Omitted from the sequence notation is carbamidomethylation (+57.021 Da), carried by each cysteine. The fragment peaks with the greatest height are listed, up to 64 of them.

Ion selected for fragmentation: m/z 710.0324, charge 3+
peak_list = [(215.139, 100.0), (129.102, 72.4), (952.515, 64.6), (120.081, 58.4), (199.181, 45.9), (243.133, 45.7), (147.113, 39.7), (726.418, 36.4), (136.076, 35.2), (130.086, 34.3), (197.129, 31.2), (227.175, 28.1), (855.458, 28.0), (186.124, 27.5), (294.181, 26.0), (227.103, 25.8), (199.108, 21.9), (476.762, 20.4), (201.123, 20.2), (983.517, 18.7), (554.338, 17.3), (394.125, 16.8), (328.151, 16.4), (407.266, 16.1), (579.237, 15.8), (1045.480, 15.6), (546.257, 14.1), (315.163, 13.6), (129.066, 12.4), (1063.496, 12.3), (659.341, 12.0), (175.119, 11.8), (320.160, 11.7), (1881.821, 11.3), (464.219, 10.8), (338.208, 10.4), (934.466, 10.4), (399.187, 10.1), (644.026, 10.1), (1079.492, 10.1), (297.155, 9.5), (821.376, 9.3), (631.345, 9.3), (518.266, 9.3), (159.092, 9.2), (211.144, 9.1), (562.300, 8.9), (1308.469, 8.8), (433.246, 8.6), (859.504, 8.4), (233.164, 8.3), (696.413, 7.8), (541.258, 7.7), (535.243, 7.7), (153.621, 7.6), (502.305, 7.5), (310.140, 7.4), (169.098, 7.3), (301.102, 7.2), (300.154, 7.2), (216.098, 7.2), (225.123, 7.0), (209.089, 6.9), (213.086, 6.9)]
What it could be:
* EILEGKYDDLPETAFLFK: very strong, 99%
Modifications: none | Molecular formula: C100H150N20O31 | Calculated monoisotopic mass: 2127.0776 Da | Cleavages seen: 9 of 17 | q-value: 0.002 | Residues whose order the peaks leave open: E1-I2, L3-D9, T13-A14
Peaks accounted for:
215.139 a2
129.102 y1-H2O
952.515 y8
120.081 imm F
199.181 IL-CO internal
243.133 b2
147.113 y1
726.418 y6
136.076 imm Y
130.086 y1-NH3
227.175 IL internal
855.458 y7
186.124 GK internal
294.181 y2
227.103 PE internal
199.108 PE-CO internal
476.762 y8^2+
554.338 y4
394.125 YDD internal
328.151 PET internal
407.266 y3
1045.480 b9-H2O
546.257 PETAF internal
1063.496 b9
659.341 PETAFL internal
320.160 TAF internal
338.208 b3-H2O
399.187 PETA internal
211.144 LP internal
433.246 TAFL internal
310.140 PET-H2O internal
300.154 LEG internal
225.123 b2-H2O

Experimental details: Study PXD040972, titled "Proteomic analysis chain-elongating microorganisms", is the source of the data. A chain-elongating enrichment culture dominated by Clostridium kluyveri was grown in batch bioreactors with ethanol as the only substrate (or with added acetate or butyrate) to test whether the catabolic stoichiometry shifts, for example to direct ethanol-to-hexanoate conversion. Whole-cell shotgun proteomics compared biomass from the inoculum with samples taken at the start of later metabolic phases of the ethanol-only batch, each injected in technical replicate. The sample: organism: Clostridium kluyveri-dominated enrichment culture; material: cell pellet; medium: mineral medium. The proteins had been digested by trypsin. The instrument was Q Exactive, and the fragmentation method was HCD.